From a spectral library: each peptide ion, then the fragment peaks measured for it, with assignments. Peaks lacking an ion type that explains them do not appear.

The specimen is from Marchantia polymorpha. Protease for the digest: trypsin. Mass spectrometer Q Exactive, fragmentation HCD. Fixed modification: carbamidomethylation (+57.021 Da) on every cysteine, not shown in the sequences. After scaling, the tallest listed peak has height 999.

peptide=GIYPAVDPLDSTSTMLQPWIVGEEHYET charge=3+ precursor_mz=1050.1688
101.07, 112 imm Q
102.06, 46 y1-H2O
104.05, 256 imm M
110.07, 88 imm H
120.07, 61 y1
136.08, 999 imm Y
141.10, 49 internal-PA-CO
143.12, 113 a2
159.09, 71 imm W
169.10, 116 internal-PA
171.11, 123 b2
211.15, 51 internal-PL
217.14, 56 internal-ML-CO
231.10, 53 y2-H2O
233.10, 42 internal-TM
242.15, 145 internal-LQ
245.13, 52 internal-ML
256.15, 182 internal-PW-CO
267.11, 45 internal-EH
268.17, 101 internal-PAV
284.14, 387 internal-PW
301.13, 40 internal-HY
326.17, 94 internal-DPL
334.18, 233 b3
373.19, 52 internal-MLQ
383.19, 386 internal-PAVD
397.23, 190 internal-PWI
430.17, 44 internal-EHY
453.17, 50 internal-GEEH
496.30, 58 internal-PWIV
549.23, 89 y4
573.34, 89 a6
601.34, 278 b6
678.27, 55 y5
680.32, 258 y11++
716.35, 48 b7
735.34, 46 y12-H2O++
864.34, 342 y7
926.51, 56 b9
963.41, 253 y8
1076.51, 126 y9
1262.56, 38 y10
1359.63, 450 y11
1399.70, 39 b14-H2O
1470.64, 55 y12-NH3
1548.71, 41 b15
Certainty: near certain, 99%

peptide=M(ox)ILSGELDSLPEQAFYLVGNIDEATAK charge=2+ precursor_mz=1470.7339
129.10, 43 y1-H2O
136.08, 32 imm Y
147.11, 90 y1
197.13, 58 b2-CH4SO
200.14, 31 y2-H2O
201.12, 51 y2-NH3
218.15, 77 y2
233.13, 339 a2
261.13, 446 b2
274.10, 60 internal-SGE
310.21, 48 b3-CH4SO
319.20, 204 y3
346.22, 34 a3
355.16, 110 internal-PEQ
374.21, 565 b3
387.19, 94 internal-LSGE
390.24, 193 y4
397.25, 37 b4-CH4SO
426.20, 82 internal-PEQA
443.23, 178 b4-H2O
461.24, 158 b4
518.27, 53 b5
519.28, 201 y5
573.27, 44 internal-PEQAF
583.31, 99 b6-CH4SO
619.32, 79 a6
629.29, 103 b6-H2O
634.31, 294 y6
647.31, 264 b6
732.40, 43 a7
747.39, 89 y7
760.40, 160 b7
811.41, 45 y15-H2O++
857.41, 57 b8-H2O
861.43, 121 y8
875.42, 180 b8
918.46, 999 y9
934.46, 31 a9
944.44, 201 b9-H2O
962.45, 256 b9
1011.54, 73 b10-CH4SO
1017.53, 344 y10
1057.53, 177 b10-H2O
1075.54, 185 b10
1130.61, 288 y11
1293.67, 149 y12
1440.75, 110 y13
1511.78, 74 y14
1865.94, 323 y17
Certainty: near certain, 99%

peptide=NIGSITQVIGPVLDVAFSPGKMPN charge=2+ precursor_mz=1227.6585
101.07, 72 imm Q
120.08, 120 imm F
186.12, 72 internal-GK
200.14, 368 a2
215.14, 66 internal-IT
228.13, 610 b2
230.11, 681 y2
240.13, 110 internal-IGS-H2O
258.15, 60 internal-IGS
283.18, 327 internal-PGK
285.16, 200 b3
329.18, 172 internal-TQV
343.20, 59 internal-ITQ
354.18, 515 b4-H2O
359.19, 94 internal-GSIT
361.15, 194 y3
370.21, 155 internal-SPGK
372.19, 327 b4
414.22, 485 internal-PGKM
425.24, 74 internal-PVLD
442.27, 144 internal-ITQV
457.28, 95 a5
467.26, 371 b5-H2O
485.27, 78 b5
568.31, 218 b6-H2O
569.30, 175 b6-NH3
586.32, 261 b6
626.30, 78 y6-NH3
643.32, 999 y6
679.34, 129 y13-NH3++
696.37, 149 b7-H2O
697.36, 165 b7-NH3
714.39, 198 b7
730.36, 481 y7
785.45, 83 a8
795.44, 198 b8-H2O
796.43, 404 b8-NH3
813.45, 467 b8
877.43, 179 y8
908.53, 111 b9-H2O
909.51, 140 b9-NH3
926.53, 228 b9
948.47, 236 y9
966.51, 94 b10-NH3
1047.53, 103 y10
1162.55, 98 y11
1275.64, 74 y12
1471.77, 174 y14
1472.77, 177 y14 isotope
1511.76, 82 y15-NH3
1528.78, 439 y15
1641.87, 188 y16
Certainty: near certain, 99%

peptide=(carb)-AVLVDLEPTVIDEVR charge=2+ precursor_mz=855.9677
115.05, 39 b1
171.11, 21 internal-PT-CO
175.12, 80 y1
185.16, 56 internal-VL-CO
186.12, 94 a2
199.11, 12 internal-PT
201.12, 20 internal-TV
213.16, 68 internal-VL
214.12, 912 b2
229.12, 19 internal-DL
243.13, 22 internal-LE
274.19, 83 y2
298.18, 11 internal-PTV
299.21, 115 a3
312.23, 11 internal-VLV
327.20, 999 b3
328.19, 137 internal-LVD
358.16, 35 internal-DLE
403.23, 98 y3
426.27, 330 b4
427.26, 100 internal-VLVD
441.27, 21 internal-LVDL
457.23, 32 internal-VDLE
464.76, 14 y8++
518.26, 44 y4
526.29, 12 internal-PTVID
541.30, 148 b5
631.34, 59 y5
654.38, 31 b6
730.41, 13 y6
831.46, 23 y7
910.51, 17 y8-H2O
928.51, 739 y8
1039.54, 32 y9-H2O
1057.55, 210 y9
1170.64, 121 y10
1285.67, 260 y11
1384.74, 91 y12
Certainty: very likely, 90%